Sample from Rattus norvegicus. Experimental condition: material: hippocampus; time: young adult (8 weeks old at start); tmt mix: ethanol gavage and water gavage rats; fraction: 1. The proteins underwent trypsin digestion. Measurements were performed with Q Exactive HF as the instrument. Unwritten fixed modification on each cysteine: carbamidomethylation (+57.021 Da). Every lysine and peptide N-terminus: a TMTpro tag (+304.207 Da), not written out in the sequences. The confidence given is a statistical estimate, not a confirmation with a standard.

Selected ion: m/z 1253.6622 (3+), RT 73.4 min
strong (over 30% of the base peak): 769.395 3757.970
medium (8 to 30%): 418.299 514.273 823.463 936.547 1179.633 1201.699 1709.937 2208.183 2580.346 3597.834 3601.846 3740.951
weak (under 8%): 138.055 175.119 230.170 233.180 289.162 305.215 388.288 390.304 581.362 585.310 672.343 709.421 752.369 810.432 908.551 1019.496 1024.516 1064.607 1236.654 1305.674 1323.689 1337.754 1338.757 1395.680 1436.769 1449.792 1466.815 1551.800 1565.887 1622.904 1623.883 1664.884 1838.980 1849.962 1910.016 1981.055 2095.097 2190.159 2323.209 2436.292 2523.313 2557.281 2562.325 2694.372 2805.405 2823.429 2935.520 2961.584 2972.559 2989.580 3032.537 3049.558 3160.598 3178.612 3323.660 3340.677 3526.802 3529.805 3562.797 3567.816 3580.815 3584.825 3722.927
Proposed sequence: IYQNIQDGSLDLNAAESGVQHKPSAPQGGR (confidence 99%)
Modified residues: only the fixed ones; Molecular formula: C149[13C]14H262N44[15N]4O53; Theoretical neutral mass: 3757.9633 Da; Mass error: +0.4 ppm; Intensity explained: 54%; Cleavages seen: 27 of 29; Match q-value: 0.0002; Neutral mass: 3757.965 Da
Marked peaks:
mz,ion
769.395,y8
2580.346,y23
2208.183,y19
1179.633,b7
1201.699,y9
418.299,b1
936.547,b5
514.273,y5
1709.937,y14
823.463,b4
1466.815,y11
1551.800,b11
709.421,b3
1064.607,b6
581.362,b2
1910.016,y16
1338.757,y10
1838.980,y15
305.215,intact tag
1981.055,y17
2323.209,y20
1849.962,b14
1622.904,y13
390.304,a1
2805.405,y25-H2O
2095.097,y18
2562.325,y23-H2O
1449.792,y11-NH3
2823.429,y25
585.310,y6
1323.689,b9
3160.598,y28-H2O
3323.660,y29-H2O
1565.887,y12
1236.654,b8
289.162,y3
908.551,a5
175.119,y1
2972.559,b22-H2O
672.343,y7
752.369,y8-NH3
3178.612,y28
2436.292,y21
1436.769,b10
2190.159,y19-H2O
1305.674,b9-H2O
1664.884,b12
3032.537,y27-H2O
3567.816,b29-NH3
2523.313,y22